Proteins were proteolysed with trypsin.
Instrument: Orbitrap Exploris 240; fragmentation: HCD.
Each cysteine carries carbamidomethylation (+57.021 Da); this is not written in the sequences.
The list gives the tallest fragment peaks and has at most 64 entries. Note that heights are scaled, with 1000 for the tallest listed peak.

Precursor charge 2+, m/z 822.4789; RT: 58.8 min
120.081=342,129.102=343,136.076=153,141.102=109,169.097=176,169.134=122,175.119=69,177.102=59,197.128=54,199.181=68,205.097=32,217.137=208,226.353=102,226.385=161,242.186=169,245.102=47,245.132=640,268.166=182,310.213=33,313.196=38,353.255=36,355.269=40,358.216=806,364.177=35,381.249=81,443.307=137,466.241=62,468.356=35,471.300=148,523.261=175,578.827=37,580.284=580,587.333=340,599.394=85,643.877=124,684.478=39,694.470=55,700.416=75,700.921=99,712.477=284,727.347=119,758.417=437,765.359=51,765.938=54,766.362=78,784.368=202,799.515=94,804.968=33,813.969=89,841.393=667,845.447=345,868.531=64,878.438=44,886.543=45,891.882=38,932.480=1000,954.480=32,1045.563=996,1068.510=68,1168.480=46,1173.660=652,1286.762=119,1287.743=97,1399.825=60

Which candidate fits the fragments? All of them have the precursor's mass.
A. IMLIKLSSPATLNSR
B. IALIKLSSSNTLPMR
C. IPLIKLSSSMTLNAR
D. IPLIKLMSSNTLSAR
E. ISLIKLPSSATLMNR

Option A, IMLIKLSSPATLNSR. Matched b and y ions: 18 for A, 2 for B, 2 for C, 2 for D and 2 for E.

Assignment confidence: very high
Peak identities:
141.102: PA-CO internal
169.097: PA internal
175.119: y1+
217.137: a2+
242.186: IK internal
245.132: b2+
355.269: LIK internal
358.216: b3+
443.307: a4+
468.356: LIKL internal
471.300: b4+
587.333: y11++
599.394: b5+
643.877: y12++
694.470: b6-H2O+
700.416: y13++
700.921: y13++ iso1
712.477: b6+
758.417: y7+
765.938: y14++
799.515: b7+
813.969: parent-NH3++
845.447: y8+
868.531: b8-H2O+
886.543: b8+
932.480: y9+
1045.563: y10+
1173.660: y11+
1399.825: y13+